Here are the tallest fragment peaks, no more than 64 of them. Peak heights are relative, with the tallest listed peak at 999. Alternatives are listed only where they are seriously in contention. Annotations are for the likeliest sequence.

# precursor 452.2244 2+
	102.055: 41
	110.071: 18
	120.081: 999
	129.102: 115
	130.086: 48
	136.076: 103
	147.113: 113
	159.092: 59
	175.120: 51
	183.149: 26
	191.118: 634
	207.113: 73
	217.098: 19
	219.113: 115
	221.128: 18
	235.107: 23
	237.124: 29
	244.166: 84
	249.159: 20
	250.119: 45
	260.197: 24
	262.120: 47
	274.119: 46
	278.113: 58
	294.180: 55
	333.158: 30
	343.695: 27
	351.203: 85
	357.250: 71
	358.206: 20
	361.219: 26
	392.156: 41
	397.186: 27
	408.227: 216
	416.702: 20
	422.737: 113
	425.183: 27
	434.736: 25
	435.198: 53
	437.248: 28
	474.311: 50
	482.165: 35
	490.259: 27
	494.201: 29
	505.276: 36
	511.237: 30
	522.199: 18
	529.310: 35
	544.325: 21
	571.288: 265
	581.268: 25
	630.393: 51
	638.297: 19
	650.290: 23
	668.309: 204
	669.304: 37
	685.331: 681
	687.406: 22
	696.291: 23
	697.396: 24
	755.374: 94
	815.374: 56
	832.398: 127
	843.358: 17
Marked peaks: y1+ 147.113; y2+ 294.180; y3+ 351.203; y4+ 408.227; y5+ 571.288; y6+ 685.331; y7+ 832.398; y7++ 416.702; b2+ 219.113; b3+ 333.158; y1-H2O+ 129.102; y1-NH3+ 130.086; y6-NH3+ 668.309; y7-NH3+ 815.374; a2+ 191.118; internal-NY-CO 250.119; internal-FN 262.120; internal-NY 278.113; internal-NYGG 392.156; internal-FNY 425.183; immonium F 120.081; immonium Y 136.076
Suggested sequence: AFNYGGFK
Confidence: 99%
Mods: none | Theoretical neutral mass: 902.4287 Da | Explained intensity: 73% | Cleavages seen: 7 of 7 | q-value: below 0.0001 | Protein: Metal dependent phosphohydrolase (Celly_1602, F0RA82)

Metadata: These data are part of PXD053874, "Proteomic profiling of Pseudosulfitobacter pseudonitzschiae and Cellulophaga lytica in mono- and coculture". Species in the dataset: Cellulophaga lytica and Pseudosulfitobacter pseudonitzschiae. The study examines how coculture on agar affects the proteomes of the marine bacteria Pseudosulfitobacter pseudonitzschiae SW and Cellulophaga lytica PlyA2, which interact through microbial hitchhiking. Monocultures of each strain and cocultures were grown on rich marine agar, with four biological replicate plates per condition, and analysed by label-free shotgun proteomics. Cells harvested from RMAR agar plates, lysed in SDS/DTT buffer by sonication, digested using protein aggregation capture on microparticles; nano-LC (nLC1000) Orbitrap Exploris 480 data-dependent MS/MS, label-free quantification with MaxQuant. Sample details: material: cells from agar colonies; medium: RMAR agar (1.2% agar). The protease here was trypsin. For these measurements the instrument was Orbitrap Exploris 480 and fragmentation was done by HCD.